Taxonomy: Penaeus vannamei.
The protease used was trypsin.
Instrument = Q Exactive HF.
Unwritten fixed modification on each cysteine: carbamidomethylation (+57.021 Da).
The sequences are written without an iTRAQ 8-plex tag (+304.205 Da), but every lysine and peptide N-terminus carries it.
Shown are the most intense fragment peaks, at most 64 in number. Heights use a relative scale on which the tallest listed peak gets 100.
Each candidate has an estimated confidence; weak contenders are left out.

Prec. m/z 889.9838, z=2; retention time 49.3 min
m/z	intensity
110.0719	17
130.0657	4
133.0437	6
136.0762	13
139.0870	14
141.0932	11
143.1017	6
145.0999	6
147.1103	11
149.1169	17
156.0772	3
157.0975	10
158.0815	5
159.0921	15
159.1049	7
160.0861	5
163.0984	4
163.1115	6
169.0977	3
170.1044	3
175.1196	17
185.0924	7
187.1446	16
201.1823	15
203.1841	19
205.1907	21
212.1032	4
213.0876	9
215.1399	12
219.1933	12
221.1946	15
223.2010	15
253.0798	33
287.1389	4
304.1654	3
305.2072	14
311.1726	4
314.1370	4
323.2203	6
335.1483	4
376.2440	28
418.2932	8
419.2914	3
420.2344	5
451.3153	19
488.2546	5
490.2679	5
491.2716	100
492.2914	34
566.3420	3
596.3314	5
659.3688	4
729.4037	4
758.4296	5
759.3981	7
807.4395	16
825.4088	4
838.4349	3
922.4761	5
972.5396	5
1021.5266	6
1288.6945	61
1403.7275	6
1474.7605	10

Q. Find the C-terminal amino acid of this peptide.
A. That is arginine (R).

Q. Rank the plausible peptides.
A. ADPAVVDVTDAFVR, 99%

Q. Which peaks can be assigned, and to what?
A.
y1 175.1196
y4 492.2914
y7 807.4395
y8 922.4761
y9 1021.5266
y11²⁺ 596.3314
y12 1288.6945
y13 1403.7275
b1 376.2440
b2 491.2716
b4 659.3688
b5 758.4296
b7 972.5396

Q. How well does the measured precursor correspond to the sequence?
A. theoretical_mz=889.9831; error=+0.7 ppm.

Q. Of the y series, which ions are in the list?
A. y1, y4, y7, y8, y9, y11, y12 and y13.

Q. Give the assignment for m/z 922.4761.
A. The ion y8 gives the peak at m/z 922.4761; it corresponds to the last 8 residues (DVTDAFVR), charge 1+.

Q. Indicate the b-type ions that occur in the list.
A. b1, b2, b4, b5 and b7.